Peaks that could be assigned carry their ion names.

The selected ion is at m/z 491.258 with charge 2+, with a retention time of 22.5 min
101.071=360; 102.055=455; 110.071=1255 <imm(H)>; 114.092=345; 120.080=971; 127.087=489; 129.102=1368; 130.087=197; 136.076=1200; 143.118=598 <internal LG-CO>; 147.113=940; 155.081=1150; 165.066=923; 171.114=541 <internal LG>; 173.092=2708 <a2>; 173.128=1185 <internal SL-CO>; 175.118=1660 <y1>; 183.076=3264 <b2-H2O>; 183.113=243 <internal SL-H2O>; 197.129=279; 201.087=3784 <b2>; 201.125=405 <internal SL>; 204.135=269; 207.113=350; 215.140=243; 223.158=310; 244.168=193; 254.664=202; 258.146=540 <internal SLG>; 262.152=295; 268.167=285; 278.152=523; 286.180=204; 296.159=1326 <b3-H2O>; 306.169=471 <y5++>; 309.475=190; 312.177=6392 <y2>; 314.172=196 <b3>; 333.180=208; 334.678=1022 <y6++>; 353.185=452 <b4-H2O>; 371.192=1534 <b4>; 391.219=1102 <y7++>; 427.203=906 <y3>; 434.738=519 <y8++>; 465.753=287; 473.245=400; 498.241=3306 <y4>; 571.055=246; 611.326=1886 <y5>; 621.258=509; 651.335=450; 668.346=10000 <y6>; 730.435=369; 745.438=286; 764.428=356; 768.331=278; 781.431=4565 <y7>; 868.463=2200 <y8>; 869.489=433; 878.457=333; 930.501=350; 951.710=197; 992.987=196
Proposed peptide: [Acetyl]-ASLGLADHR (confident, 99%)
Modified residues: acetylation on the N-terminus; Calculated mass: 980.5039 Da; Explained intensity: 76%; Bonds covered: 8 of 8; Protein match: Nck-associated protein 1 (NCKAP1, Q9Y2A7); Location: 502-510; Organism: Homo sapiens; Order not shown by the fragments: none

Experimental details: Biological source: Homo sapiens. Digested with trypsin. Acquired with HCD fragmentation.